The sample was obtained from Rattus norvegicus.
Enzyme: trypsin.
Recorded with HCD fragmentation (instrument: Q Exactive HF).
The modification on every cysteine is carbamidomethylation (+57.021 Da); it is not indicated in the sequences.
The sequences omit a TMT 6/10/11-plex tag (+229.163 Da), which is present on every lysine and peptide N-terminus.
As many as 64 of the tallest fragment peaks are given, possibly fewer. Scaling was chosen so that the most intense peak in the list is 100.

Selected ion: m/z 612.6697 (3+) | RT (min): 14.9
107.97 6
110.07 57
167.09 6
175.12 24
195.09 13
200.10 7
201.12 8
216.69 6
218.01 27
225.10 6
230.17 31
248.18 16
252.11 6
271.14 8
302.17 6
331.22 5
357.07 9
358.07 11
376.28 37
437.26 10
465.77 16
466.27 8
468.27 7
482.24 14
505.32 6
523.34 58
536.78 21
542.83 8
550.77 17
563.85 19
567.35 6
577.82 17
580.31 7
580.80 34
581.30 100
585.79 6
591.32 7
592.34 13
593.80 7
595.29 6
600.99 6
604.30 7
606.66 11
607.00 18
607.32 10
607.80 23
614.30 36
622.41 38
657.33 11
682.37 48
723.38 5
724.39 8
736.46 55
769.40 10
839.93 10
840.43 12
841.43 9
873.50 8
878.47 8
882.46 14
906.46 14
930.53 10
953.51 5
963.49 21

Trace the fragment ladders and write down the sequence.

The precursor has m/z 612.6697 and charge 3+, which gives a neutral mass of 1834.987 Da.

With water plus a proton (19.018) as the starting point, the y ladder from the C-terminus reads:
y1 376.28: +357.26 = K(+229.16)
y2 523.34: +147.06 = F
y3 622.41: +99.07 = V
y4 736.46: +114.05 = N
y5 873.50: +137.04 = H
y6 930.53: +57.03 = G
From the last y ion to the whole peptide (MH+): 905.46 = an unresolved gap

b ions in order from the N-terminus, measured from a proton (1.007):
b1 331.22: +330.21 = T with the terminal +229.16
b2 468.27: +137.05 = H
b3 567.35: +99.08 = V
b4 682.37: +115.02 = D
b5 769.40: +87.03 = S
b6 906.46: +137.06 = H
b7 963.49: +57.03 = G

With a calculated mass of 1834.984 Da, THVDSHGHNVFK is the matched peptide.

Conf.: confident
Peak identities: 110.07 -> H immonium, 167.09 -> internal HG-CO, 195.09 -> internal HG, 225.10 -> internal SH, 230.17 -> cleaved tag, 252.11 -> internal HN, 331.22 -> b1, 376.28 -> y1, 437.26 -> y5²⁺, 465.77 -> y6²⁺, 468.27 -> b2, 482.24 -> b7²⁺, 523.34 -> y2, 550.77 -> b8²⁺, 567.35 -> b3, 577.82 -> y8²⁺, 606.66 -> precursor-H2O³⁺, 607.00 -> precursor-NH3³⁺, 607.80 -> b9²⁺, 622.41 -> y3, 657.33 -> b10²⁺, 682.37 -> b4, 736.46 -> y4, 769.40 -> b5, 873.50 -> y5, 878.47 -> a6, 906.46 -> b6, 930.53 -> y6, 963.49 -> b7